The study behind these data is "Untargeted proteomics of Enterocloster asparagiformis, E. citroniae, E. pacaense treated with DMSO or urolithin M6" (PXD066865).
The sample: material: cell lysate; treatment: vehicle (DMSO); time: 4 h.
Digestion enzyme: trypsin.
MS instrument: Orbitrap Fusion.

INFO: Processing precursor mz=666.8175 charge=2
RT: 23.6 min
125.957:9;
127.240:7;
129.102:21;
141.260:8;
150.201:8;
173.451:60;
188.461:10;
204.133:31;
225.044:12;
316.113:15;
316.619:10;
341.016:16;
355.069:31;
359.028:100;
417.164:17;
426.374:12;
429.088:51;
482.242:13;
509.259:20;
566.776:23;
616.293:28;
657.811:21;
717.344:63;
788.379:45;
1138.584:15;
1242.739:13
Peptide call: AEDTKAPESAEGK, firm, 99%
Modifications: none
Calculated monoisotopic mass: 1331.6205 Da
Mass error: -0.0 ppm
Matched intensity: 43%
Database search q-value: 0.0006
Taxon: Enterocloster hominis
Precursor neutral mass: 1331.620 Da
Order not shown by the fragments: A1-E2, P7-E11, G12-K13
Labelled peaks: y7 = 717.344; y8 = 788.379; y2 = 204.133; b6 = 616.293; y11^2+ = 566.776; y1-18 = 129.102; prec-18^2+ = 657.811; y10^2+ = 509.259; b4 = 417.164; b3 = 316.113